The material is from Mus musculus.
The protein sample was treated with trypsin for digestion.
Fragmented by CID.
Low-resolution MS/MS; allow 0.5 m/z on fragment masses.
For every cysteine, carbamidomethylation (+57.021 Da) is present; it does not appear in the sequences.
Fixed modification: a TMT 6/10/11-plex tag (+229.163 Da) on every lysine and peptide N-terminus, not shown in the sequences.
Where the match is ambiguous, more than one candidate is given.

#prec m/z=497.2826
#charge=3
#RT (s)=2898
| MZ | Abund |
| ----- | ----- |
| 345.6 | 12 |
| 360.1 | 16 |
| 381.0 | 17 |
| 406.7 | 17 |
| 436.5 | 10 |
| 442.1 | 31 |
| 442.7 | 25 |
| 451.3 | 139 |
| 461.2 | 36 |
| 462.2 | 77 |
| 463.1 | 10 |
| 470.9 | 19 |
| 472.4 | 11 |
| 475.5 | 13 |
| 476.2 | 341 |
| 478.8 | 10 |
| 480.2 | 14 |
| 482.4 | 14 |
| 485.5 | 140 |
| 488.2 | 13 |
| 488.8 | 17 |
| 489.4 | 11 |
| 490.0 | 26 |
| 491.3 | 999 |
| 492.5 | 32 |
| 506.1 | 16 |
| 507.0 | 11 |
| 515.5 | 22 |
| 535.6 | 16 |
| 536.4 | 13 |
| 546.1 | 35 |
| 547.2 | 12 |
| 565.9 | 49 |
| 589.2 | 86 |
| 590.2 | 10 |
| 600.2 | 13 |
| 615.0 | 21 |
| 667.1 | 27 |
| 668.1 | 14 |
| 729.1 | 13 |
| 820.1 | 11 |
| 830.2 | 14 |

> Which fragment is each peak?
y4 at 461.2 | b7²⁺ at 515.5 | a2 at 462.2 | y8²⁺ or b6²⁺ at 451.3 | y5 or b3 at 589.2 | precursor-H2O³⁺ at 491.3

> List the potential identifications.
LFVPNTQTGQR
How sure: firm
Other possibilities: nothing close

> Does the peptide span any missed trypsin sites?
The peptide contains none.